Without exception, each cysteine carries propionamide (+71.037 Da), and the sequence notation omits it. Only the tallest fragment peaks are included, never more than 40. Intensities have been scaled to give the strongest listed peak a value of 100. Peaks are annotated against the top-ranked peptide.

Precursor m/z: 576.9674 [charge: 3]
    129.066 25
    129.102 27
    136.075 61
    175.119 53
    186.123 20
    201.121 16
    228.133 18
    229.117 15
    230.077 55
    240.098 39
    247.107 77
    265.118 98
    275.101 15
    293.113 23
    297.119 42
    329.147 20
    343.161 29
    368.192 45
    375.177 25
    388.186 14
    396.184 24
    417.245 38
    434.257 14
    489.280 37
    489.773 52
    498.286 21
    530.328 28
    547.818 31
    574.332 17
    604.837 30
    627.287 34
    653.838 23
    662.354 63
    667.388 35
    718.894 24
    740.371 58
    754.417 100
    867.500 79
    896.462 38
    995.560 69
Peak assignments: y1 +R 175.12; y3 +LE 417.25; y4 +I 530.33; y5 +H 667.39; y6 +S 754.42; y7 +L 867.50; y7^2+ 434.26; y8 +Q 995.56; y8^2+ 498.29; y9^2+ +V 547.82; y10^2+ +N 604.84; y11^2+ +D 662.35; y12^2+ +L 718.89; b2 +EY 293.11; y8-18^2+ 489.28; y8-17^2+ 489.77; y11-17^2+ 653.84; b2-18 275.10; b3-18 388.19; a2 265.12; internal-LS 201.12; internal-VQ 228.13; internal-LD 229.12; internal-DN 230.08; internal-DNV 329.15; internal-LDN 343.16; imm. Y 136.08
First choice: EYLDNVQLSHILER
Chance of being right: 99%
PTMs: none; Molecular formula: C76H121N21O25; Theoretical neutral mass: 1727.8842 Da; Error: -2.2 ppm; Explained intensity: 69%; Cleavages seen: 11 of 13; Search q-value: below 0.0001; Protein match: ATP binding cassette subfamily D member 3 (ABCD3, A0A3Q1LG95); Position in protein: 544-557; Taxon: Bos taurus; Residues the ladder does not order: E1-Y2, L12-E13

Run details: Sample origin: Bos taurus. Conditions of this sample: strain: German Holstein; material: kidney cortex and medulla; medium: total mixed ration, 15% crude protein. Proteins were cut into peptides with trypsin. Tandem mass spectra were obtained on Q Exactive HF.